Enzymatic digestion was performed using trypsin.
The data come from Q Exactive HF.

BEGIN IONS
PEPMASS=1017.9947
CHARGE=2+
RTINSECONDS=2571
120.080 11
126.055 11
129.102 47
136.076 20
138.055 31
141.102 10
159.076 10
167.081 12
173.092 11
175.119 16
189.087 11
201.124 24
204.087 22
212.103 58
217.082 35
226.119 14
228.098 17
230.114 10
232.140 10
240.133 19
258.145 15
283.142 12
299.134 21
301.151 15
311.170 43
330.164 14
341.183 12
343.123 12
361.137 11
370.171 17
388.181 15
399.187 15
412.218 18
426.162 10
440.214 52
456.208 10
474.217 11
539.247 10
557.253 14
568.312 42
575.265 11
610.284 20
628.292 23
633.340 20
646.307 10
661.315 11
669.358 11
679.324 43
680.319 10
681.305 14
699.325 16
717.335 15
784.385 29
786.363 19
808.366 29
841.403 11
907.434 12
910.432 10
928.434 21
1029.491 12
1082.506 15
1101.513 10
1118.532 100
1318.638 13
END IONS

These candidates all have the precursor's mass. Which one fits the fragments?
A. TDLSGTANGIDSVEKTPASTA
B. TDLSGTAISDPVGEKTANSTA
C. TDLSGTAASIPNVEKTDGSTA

TDLSGTAASIPNVEKTDGSTA (C).

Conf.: 99%
Fragment matches: 173.092 is y2-H2O+, 189.087 is a2+, 212.103 is internal GTA-H2O, 217.082 is b2+, 230.114 is internal GTA, 240.133 is internal LSG-H2O, 258.145 is internal LSG, 301.151 is internal GTAA, 311.170 is internal PNV, 330.164 is b3+, 361.137 is internal TDGS, 399.187 is b4-H2O+, 412.218 is internal SIPN, 440.214 is internal PNVE, 456.208 is b5-H2O+, 474.217 is b5+, 557.253 is b6-H2O+, 575.265 is b6+, 628.292 is b7-H2O+, 646.307 is b7+, 661.315 is y7-H2O+, 669.358 is internal PNVEKT, 679.324 is y7+, 699.325 is b8-H2O+, 717.335 is b8+, 786.363 is b9-H2O+, 808.366 is y8+, 907.434 is y9+, 1101.513 is y11-NH3+, 1118.532 is y11+, 1318.638 is y13+